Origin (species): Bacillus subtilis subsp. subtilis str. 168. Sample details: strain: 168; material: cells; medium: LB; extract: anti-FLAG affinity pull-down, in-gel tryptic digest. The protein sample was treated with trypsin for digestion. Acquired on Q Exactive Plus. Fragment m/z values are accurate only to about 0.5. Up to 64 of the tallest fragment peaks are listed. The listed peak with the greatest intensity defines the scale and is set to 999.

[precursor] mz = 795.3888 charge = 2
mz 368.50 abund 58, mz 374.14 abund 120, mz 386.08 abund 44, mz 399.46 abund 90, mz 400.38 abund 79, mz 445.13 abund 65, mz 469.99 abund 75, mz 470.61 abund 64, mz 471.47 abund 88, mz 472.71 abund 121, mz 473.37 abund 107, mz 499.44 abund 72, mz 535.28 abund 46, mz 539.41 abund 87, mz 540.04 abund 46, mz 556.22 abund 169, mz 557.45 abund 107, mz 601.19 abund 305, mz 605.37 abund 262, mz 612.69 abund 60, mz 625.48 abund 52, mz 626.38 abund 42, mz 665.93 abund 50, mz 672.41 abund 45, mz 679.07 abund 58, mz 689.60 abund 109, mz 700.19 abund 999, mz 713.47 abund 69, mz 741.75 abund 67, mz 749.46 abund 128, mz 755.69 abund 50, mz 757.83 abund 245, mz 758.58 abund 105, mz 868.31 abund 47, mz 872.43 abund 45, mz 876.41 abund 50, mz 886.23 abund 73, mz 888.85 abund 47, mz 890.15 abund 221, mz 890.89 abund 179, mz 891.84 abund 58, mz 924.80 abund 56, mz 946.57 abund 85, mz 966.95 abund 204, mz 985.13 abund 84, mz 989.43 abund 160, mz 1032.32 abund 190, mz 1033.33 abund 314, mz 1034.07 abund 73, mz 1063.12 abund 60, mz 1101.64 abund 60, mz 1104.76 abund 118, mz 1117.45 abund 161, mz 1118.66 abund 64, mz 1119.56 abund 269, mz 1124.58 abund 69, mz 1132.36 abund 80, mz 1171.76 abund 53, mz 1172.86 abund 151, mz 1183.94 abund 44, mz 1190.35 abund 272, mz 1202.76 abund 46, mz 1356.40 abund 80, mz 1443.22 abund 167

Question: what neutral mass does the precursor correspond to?
M = (m/z − 1.00728) × 2 = 1588.763 Da.

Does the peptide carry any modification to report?
Yes, it carries cyclisation to pyroglutamate on the N-terminus and oxidation on M3.

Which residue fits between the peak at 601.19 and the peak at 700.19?
Spacing 99.00 -> valine (V), residue mass 99.07.

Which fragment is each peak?
605.37 y_5 | 890.15 y_8 +VSV | 989.43 y_9 +V | 1117.45 y_10 +Q | 374.14 b_3 +(pyro)-QDM(ox) | 601.19 b_5 +VQ | 700.19 b_6 +V | 886.23 b_8 +VS | 985.13 b_9 +V | 872.43 y_8-H2O | 868.31 b_8-H2O | 445.13 a_4

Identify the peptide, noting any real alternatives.
(pyro)-QDM(ox)VQVVSVDELTK
Estimated probability: 99%

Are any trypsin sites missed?
It has none.

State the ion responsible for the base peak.
Assignment for m/z 700.19: b_6, i.e. the first 6 residues (QDMVQV), charge 1+.